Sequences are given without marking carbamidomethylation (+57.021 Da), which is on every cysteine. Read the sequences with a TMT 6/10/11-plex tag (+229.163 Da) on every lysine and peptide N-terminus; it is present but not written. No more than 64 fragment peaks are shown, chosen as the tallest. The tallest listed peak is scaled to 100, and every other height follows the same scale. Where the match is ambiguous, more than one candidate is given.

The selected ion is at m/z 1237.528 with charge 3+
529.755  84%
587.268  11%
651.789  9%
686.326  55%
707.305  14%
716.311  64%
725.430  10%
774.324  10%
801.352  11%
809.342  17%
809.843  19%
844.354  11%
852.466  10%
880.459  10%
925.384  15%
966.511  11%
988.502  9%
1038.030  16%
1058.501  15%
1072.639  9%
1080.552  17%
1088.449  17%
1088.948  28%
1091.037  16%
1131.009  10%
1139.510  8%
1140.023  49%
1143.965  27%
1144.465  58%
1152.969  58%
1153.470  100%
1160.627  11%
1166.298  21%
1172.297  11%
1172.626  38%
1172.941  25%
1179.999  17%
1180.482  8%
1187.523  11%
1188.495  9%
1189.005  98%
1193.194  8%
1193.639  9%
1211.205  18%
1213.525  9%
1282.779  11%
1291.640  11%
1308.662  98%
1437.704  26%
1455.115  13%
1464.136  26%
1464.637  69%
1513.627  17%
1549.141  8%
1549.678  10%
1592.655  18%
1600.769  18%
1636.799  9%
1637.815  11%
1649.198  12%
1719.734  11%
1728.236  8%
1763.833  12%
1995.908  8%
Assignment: SLSSTFNNIDEYYYS[Phospho]ADEEDTRDNSFYR - almost certain
Modifications: phosphorylation on S15
Molecular formula: C155[13C]4H226N38[15N]O62P
Protein match: choline-phosphate cytidylyltransferase (PF3D7_1316600, Q8IEE9)
Residues: 318-345
Protein's organism: Plasmodium falciparum
Residues the ladder does not order: S1-F6, Y14-S15, A16-D17, T21-R22, N24-R28
What each peak is: y8 2+ = 529.755 | y9 2+ = 587.268 | y10 2+ = 651.789 | y5 = 686.326 | y11-H2O 2+ = 707.305 | y11 2+ = 716.311 | y6 = 801.352 | y13 2+ = 809.342 | y13 2+ 13C = 809.843 | b6 = 852.466 | y15-H3PO4 2+ = 925.384 | b7 = 966.511 | y8 = 1058.501 | b8 = 1080.552 | y17-H3PO4 2+ = 1088.449 | y17-H3PO4 2+ 13C = 1088.948 | y18-H3PO4 2+ = 1152.969 | y18-H3PO4 2+ 13C = 1153.470 | b9 = 1193.639 | b10-NH3 = 1291.640 | b10 = 1308.662 | b11 = 1437.704 | b23-H3PO4 2+ = 1464.136 | b23-H3PO4 2+ 13C = 1464.637 | b12 = 1600.769 | b27-H3PO4 2+ = 1719.734 | b13 = 1763.833 | b15-H3PO4 = 1995.908

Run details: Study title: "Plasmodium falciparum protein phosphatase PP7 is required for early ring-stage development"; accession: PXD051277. Source species: Plasmodium falciparum 3D7. The sample: strain: 3D7 DiCre PP7-HA:loxP; material: schizonts (saponin-lysed parasite pellet); medium: RPMI 1640 with Albumax II in human erythrocytes; extract: SMOAC phosphopeptide enrichment, basic reversed-phase fractionation; tmt channels: vehicle (DMSO) vs rapamycin-induced PP7 disruption, 5 each; fraction: fraction 4. The peptides come from proteins digested with trypsin. Tandem mass spectra were obtained on Orbitrap Eclipse by means of CID fragmentation.